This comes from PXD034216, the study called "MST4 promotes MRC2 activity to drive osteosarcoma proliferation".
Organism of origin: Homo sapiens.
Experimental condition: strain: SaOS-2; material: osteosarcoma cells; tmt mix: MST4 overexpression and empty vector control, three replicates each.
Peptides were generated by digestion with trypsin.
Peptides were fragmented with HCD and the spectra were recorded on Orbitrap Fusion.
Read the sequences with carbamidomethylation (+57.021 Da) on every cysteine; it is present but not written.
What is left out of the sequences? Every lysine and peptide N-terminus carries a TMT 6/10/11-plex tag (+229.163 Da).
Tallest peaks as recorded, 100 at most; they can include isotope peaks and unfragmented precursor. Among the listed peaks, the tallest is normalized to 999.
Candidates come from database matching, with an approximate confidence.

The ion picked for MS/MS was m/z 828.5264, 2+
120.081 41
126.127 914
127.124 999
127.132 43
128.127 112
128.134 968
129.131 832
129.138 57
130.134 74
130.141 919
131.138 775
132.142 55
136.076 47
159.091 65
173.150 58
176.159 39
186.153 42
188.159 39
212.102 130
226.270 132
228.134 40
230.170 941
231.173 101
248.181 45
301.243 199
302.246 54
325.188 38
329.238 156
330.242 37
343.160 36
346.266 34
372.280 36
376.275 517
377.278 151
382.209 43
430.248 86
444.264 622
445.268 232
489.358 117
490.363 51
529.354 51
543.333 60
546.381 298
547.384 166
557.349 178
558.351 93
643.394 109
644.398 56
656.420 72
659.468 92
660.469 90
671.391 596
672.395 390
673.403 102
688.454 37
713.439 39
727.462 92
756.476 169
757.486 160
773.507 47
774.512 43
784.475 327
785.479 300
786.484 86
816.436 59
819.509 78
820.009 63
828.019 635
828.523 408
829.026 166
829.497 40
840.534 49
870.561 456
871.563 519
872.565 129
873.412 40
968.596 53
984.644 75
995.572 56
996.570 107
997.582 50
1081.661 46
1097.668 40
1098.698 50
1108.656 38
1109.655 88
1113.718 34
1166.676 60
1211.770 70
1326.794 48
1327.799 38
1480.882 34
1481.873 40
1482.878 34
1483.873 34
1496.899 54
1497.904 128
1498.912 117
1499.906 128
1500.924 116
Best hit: AEILALQQALK, probability 90%
Formula: C70[13C]8H136N16[15N]2O20 | Theoretical neutral mass: 1655.0387 Da | Species: Homo sapiens | Stretches of unproven order: A1-E2, Q8-A9
Peak assignments:
m/z 126.127: reporter ion
m/z 127.124: reporter ion
m/z 127.132: reporter ion
m/z 128.127: reporter ion
m/z 128.134: reporter ion
m/z 129.131: reporter ion
m/z 129.138: reporter ion
m/z 130.134: reporter ion
m/z 130.141: reporter ion
m/z 131.138: reporter ion
m/z 132.142: reporter ion isotope
m/z 230.170: tag ion
m/z 231.173: tag ion isotope
m/z 376.275: y1+
m/z 377.278: y1+ isotope
m/z 430.248: b2+
m/z 489.358: y2+
m/z 490.363: y2+ isotope
m/z 543.333: b3+
m/z 656.420: b4+
m/z 688.454: y4+
m/z 727.462: b5+
m/z 828.523: parent++
m/z 829.026: parent++ isotope
m/z 840.534: b6+
m/z 968.596: b7+
m/z 1113.718: y8+